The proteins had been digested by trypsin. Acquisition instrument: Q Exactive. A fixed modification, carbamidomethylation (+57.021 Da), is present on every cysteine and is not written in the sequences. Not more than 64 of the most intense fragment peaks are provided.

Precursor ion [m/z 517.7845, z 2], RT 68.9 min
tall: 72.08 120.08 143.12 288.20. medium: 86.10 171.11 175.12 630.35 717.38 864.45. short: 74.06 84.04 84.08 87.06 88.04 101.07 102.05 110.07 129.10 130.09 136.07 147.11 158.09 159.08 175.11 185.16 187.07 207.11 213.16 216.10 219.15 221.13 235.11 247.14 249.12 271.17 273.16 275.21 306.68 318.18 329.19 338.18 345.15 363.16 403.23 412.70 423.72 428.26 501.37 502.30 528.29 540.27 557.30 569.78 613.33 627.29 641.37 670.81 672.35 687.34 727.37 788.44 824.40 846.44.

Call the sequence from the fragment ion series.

The uncharged mass of the precursor at m/z 517.7845 (2+) is 1033.554 Da.

y ladder, starting at 19.018 for water plus a proton, read from the C-terminus:
y1 175.12: +156.10 = R
y2 288.20: +113.08 = L/I
y3 403.23: +115.03 = D
y4 502.30: +99.07 = V
y5 630.35: +128.05 = Q
y6 717.38: +87.03 = S
y7 864.45: +147.07 = F
From the final y ion to the full peptide (MH+): 170.11 = a gap (could be A + V, or G + L/I, in either order)

b ions in order from the N-terminus, measured from a proton (1.007):
b2 171.11: +170.10 = a gap (could be A + V, or G + L/I, in either order)
b3 318.18: +147.07 = F

That gives <gap 170.10>FSQVDLR; these steps do not settle the rest. Read L as L or I.

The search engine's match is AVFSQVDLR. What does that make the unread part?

AV weighs 170.106, for the gap of 170.10.
Its calculated mass is 1033.556 Da, and the precursor gives 1033.554.

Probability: 0.99
Identified fragments: 120.08 [immonium F], 143.12 [a2], 72.08 [immonium V], 288.20 [y2], 86.10 [immonium L/I], 864.45 [y7], 717.38 [y6], 171.11 [b2], 630.35 [y5], 175.12 [y1], 101.07 [immonium Q], 502.30 [y4], 207.11 [internal FS-28], 403.23 [y3], 84.04 [immonium Q-17], 235.11 [internal FS], 216.10 [internal SQ], 219.15 [internal VF-28], 306.68 [y5-18^2], 345.15 [internal FSQ-18], 88.04 [immonium D], 318.18 [b3], 247.14 [internal VF], 613.33 [y5-17], 846.44 [y7-18], 158.09 [y1-17], 363.16 [internal FSQ], 271.17 [y2-17], 423.72 [y7-18^2]